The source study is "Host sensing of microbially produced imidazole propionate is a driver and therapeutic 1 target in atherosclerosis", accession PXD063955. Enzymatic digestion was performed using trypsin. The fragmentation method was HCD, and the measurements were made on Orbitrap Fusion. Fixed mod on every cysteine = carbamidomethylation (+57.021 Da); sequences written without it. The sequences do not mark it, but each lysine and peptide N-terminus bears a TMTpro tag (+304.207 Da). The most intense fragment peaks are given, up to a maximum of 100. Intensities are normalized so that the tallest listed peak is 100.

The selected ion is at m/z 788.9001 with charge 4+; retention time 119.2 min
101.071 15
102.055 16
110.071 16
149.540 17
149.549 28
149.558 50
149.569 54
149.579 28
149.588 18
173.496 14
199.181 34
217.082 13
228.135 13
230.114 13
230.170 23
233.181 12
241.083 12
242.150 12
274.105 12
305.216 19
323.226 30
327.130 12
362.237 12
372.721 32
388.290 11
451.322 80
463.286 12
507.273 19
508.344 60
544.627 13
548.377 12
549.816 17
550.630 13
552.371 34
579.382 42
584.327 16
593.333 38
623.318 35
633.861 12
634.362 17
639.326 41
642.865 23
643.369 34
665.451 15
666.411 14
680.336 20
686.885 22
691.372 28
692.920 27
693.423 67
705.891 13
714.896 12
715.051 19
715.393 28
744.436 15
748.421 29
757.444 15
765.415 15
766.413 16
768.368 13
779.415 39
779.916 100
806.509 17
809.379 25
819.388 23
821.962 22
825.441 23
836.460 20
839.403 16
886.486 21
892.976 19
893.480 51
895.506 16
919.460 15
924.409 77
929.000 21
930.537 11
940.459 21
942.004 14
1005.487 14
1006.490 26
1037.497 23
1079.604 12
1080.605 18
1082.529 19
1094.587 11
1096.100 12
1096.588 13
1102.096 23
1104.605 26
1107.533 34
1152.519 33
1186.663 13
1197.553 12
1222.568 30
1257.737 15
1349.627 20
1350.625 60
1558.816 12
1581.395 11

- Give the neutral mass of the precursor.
  3151.571 Da, which is the difference m/z − 1.00728 multiplied by 4.

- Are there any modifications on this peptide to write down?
  The answer is no.

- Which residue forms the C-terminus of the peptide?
  Lysine, K.

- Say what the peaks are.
  y1 +K: 451.322
y2 +T: 552.371
y3 +L: 665.451
y5 +DD: 895.506
y7^2 +GK: 692.920
y8^2 +E: 757.444
y9^2 +E: 821.962
y10^2 +E: 886.486
b1 +G: 362.237
b2 +T: 463.286
b3 +C: 623.318
b4 +G: 680.336
b5 +E: 809.379
b6 +D: 924.409
b7 +L: 1037.497
b8 +D: 1152.519
y11-NH3^2: 942.004
int EEGK: 748.421
immonium Q: 101.071
immonium E: 102.055
cleaved tag: 305.216

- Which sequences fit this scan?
  GTCGEDLDTQEEEGKDDLTK
Confidence: very high

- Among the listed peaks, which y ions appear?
  y1, y2, y3, y5, y7, y8, y9 and y10.

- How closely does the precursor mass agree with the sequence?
  Theoretical m/z = 788.8985, thus error = +2.0 ppm.

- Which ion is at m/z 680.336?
  What appears at m/z 680.336 is b4, namely the first 4 residues (GTCG), charge 1+.

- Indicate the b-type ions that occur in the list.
  b1, b2, b3, b4, b5, b6, b7 and b8.